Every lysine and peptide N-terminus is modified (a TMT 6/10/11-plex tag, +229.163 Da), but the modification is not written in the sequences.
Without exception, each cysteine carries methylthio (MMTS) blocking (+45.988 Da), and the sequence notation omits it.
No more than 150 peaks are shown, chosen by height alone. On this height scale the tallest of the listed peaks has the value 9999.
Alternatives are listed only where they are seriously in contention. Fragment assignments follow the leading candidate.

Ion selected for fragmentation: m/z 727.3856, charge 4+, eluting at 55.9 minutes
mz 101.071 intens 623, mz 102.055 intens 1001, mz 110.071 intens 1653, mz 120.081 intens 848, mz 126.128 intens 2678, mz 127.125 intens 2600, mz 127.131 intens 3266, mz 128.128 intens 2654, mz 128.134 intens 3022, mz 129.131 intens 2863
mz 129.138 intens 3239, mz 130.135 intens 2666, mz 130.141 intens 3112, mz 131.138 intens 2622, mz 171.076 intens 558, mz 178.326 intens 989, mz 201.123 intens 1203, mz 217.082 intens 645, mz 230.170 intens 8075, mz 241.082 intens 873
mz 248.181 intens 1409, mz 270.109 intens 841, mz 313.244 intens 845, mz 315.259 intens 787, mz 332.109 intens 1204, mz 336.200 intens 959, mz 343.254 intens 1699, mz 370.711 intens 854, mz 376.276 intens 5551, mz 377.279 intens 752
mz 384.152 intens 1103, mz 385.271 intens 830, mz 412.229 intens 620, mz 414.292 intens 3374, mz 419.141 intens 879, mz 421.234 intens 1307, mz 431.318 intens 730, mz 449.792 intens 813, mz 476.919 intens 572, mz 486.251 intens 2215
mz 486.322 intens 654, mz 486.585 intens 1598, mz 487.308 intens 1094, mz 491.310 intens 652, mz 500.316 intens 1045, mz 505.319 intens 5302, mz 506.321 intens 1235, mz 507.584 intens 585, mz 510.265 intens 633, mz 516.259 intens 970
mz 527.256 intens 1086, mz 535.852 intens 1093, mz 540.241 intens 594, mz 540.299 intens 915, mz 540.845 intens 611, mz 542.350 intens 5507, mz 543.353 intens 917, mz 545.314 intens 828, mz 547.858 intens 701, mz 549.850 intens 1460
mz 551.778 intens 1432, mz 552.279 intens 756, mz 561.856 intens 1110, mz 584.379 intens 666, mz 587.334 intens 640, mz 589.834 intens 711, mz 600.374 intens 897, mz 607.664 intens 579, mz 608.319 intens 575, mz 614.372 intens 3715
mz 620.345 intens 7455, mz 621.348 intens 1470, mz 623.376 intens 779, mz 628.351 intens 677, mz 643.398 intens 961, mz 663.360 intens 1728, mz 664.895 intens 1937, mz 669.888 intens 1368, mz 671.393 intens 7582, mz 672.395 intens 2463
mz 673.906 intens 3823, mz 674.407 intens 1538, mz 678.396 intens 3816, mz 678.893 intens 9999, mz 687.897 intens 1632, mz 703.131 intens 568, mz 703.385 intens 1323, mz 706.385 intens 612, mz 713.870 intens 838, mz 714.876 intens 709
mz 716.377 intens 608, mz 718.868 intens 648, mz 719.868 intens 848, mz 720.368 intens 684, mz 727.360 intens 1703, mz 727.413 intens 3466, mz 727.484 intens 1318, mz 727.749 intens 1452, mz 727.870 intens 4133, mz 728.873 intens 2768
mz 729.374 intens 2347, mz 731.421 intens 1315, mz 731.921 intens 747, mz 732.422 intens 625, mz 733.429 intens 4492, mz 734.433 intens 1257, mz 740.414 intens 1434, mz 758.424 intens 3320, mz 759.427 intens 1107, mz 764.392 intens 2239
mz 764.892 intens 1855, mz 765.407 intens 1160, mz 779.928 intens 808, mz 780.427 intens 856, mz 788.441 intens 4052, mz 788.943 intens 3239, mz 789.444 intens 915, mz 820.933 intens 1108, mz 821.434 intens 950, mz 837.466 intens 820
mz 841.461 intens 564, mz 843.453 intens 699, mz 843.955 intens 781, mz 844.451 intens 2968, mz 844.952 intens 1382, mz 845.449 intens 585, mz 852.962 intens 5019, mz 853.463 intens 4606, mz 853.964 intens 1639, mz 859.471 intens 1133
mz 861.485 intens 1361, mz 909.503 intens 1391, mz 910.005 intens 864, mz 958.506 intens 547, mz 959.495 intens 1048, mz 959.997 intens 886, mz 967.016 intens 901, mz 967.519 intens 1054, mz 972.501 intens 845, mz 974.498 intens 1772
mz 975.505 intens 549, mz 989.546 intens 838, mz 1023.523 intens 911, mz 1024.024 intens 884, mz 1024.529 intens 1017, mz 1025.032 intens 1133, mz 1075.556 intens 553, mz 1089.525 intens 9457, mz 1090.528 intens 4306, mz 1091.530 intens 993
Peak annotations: nothing assigned
What it could be: none found
Observed mass: 2905.513 Da

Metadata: The material is from Mus musculus. Recorded for this sample: strain: C57BL/6J; material: quadriceps muscle; extract: TiO2 phosphopeptide enrichment (acetyl-lysine flow-through); sex: male; mixed groups: young, aged, aged + Corylin, pooled reference. Proteins were cut into peptides with trypsin. The mass spectrometer was Orbitrap Fusion Lumos.